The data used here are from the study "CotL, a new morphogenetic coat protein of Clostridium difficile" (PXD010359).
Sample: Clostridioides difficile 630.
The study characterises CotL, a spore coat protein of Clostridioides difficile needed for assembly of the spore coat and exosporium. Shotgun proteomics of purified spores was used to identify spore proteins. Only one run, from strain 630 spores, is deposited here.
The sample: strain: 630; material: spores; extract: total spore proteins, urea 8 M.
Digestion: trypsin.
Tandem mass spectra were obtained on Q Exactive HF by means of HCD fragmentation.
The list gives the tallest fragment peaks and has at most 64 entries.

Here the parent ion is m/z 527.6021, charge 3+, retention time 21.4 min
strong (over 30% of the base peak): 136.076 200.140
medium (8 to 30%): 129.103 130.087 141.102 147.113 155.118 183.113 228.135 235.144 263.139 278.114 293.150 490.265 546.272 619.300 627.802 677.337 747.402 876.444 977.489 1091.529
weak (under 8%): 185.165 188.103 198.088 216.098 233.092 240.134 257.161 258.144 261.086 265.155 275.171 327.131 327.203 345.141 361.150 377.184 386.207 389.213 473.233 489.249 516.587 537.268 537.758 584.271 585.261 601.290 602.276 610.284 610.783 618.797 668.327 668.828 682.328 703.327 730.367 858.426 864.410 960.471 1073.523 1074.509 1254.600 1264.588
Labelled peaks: y1 at 147.113, y2 at 275.171, y3 at 389.213, y5 at 619.300, y6 at 747.402, y7 at 876.444, y8 at 977.489, y8^2+ at 489.249, y10 at 1254.600, y10^2+ at 627.802, y11^2+ at 677.337, b2 at 228.135, b3 at 327.203, b4 at 490.265, b9 at 1091.529, b9^2+ at 546.272, y1-H2O at 129.103, y1-NH3 at 130.087, y2-H2O at 257.161, y2-NH3 at 258.144, y5-H2O at 601.290, y5-NH3 at 602.276, y6-NH3 at 730.367, y7-H2O at 858.426, y8-NH3 at 960.471, y10-H2O^2+ at 618.797, y11-H2O^2+ at 668.327, y11-NH3^2+ at 668.828, b4-NH3 at 473.233, b9-H2O at 1073.523, b9-NH3 at 1074.509, b9-H2O^2+ at 537.268, b9-NH3^2+ at 537.758, a2 at 200.140, internal NT-CO at 188.103, internal NT-H2O at 198.088, internal NT at 216.098, internal VY-CO at 235.144, internal VY at 263.139, internal YN at 278.114, internal NTE-H2O at 327.131, internal NTE at 345.141, internal VYN at 377.184, immonium Y at 136.076
Shortlist: {"NIVYNTEKETNQK": 0.99}
PTMs: none
Monoisotopic mass: 1579.7842 Da
Precursor mass error: +0.2 ppm
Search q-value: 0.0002
From protein: Anaerobic ribonucleoside triphosphate reductase (nrdD, Q18CJ6)
Organism: Clostridioides difficile
Order not shown by the fragments: N1-I2